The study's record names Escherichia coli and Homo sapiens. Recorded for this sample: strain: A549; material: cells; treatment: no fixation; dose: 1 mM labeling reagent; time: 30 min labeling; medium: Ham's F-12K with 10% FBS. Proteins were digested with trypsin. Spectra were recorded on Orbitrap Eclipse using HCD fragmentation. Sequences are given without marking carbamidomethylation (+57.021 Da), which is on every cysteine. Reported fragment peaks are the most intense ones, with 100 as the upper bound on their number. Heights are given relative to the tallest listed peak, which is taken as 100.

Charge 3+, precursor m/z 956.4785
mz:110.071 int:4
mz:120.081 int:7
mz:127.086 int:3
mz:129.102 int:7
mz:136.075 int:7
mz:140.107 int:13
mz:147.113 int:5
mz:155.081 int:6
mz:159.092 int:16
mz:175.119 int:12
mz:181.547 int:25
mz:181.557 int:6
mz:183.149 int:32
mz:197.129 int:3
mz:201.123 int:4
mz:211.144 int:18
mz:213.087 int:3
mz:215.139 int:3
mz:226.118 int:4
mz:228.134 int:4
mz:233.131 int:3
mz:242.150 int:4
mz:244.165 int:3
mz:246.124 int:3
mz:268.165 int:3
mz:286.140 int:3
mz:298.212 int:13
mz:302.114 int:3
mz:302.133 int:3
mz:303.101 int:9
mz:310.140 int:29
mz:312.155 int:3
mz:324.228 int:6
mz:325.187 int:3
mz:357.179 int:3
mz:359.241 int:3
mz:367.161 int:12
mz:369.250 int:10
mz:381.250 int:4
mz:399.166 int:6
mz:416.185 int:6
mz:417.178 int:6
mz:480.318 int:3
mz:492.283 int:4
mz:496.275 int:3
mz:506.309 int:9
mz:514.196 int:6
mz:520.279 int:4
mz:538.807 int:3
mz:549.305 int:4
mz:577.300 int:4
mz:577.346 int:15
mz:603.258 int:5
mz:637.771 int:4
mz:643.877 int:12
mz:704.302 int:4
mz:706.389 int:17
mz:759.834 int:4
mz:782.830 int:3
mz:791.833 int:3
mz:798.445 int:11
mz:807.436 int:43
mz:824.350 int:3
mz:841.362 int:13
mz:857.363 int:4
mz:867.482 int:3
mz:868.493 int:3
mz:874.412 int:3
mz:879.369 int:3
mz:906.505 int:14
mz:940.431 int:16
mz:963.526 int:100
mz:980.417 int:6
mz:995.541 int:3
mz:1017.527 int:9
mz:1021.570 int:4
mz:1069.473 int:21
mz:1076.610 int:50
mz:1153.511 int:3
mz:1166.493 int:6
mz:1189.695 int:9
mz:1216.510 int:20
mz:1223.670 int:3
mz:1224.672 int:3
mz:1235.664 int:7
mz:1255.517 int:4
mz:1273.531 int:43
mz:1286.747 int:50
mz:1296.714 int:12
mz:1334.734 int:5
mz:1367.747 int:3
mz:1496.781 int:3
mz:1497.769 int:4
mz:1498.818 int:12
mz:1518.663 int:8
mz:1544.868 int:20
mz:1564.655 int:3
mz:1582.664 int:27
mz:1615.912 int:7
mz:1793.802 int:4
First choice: ASSWWTHVEMGPPDPILGVTEAFK[Propionyl]R [0.90]
Calculated monoisotopic mass: 2866.4112 Da
Bonds covered: 13 of 24
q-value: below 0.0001
Source protein: Aspartate aminotransferase, mitochondrial (GOT2, P00505)
Protein positions: 29-53
Taxon: Homo sapiens
Observed mass: 2866.414 Da
Identified fragments:
m/z 110.071: immonium H
m/z 120.081: immonium F
m/z 159.092: immonium W
m/z 175.119: y1+
m/z 302.133: int(TEA)
m/z 310.140: int(PPD)
m/z 324.228: int(PIL)
m/z 359.241: y2+
m/z 367.161: int(GPPD)
m/z 381.250: int(PILG)
m/z 417.178: int(VEMG)
m/z 480.318: int(PILGV)
m/z 506.309: y3+
m/z 520.279: int(PPDPI)
m/z 538.807: y9++
m/z 577.346: y4+
m/z 643.877: y11++
m/z 706.389: y5+
m/z 798.445: y14++
m/z 807.436: y6+
m/z 906.505: y7+
m/z 963.526: y8+
m/z 1076.610: y9+
m/z 1189.695: y10+
m/z 1286.747: y11+
m/z 1498.818: y13+